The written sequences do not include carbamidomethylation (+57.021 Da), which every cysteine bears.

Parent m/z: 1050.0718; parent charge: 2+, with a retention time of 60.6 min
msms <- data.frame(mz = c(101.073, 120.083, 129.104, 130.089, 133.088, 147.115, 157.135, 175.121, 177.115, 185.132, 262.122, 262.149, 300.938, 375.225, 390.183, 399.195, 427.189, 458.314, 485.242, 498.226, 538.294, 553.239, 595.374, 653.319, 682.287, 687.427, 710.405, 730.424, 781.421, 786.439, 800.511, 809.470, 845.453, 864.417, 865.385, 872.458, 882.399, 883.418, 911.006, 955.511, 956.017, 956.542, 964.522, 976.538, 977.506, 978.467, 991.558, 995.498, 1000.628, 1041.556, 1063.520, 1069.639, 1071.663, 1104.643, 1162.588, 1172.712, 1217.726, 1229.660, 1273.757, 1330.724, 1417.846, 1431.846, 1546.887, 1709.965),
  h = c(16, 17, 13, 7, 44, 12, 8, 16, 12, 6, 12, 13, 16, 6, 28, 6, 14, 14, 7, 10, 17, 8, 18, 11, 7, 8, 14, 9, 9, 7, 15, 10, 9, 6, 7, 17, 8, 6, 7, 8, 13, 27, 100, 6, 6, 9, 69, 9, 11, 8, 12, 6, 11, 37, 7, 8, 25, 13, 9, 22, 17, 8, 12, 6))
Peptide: FNQYESLILPLKDYLDK
Confidence: very strong
Chemical formula: C99H151N21O29; Theoretical neutral mass: 2098.0987 Da; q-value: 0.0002; Protein: Oleate hydratase (RAK27_11635, A0AAW9K542); Location: 249-265; Neutral mass: 2098.129 Da
Interpreted peaks: y1 147.115, y3 375.225, y4 538.294, y5 653.319, y6 781.421, y8 991.558, y9 1104.643, y10 1217.726, y12 1417.846, y13 1546.887, y14 1709.965, y16++ 976.538, b2 262.122, b3 390.183, b4 553.239, b5 682.287, b7 882.399, b8 995.498, y1-H2O 129.104, y1-NH3 130.089, y15-NH3++ 911.006, b7-NH3 865.385, b8-NH3 978.467, precursor-NH3++ 1041.556, int(PLKDYL) 730.424, immonium Q 101.073, immonium F 120.083

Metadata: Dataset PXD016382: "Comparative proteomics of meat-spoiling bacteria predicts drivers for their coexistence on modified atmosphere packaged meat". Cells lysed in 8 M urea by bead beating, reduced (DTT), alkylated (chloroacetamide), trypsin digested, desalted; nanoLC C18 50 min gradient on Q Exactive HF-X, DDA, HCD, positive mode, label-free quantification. Experimental condition: material: bacterial cells; medium: meat simulation medium; time: exponential growth phase. The proteins had been digested by trypsin. Fragmentation was carried out by HCD, with Q Exactive HF-X as the instrument.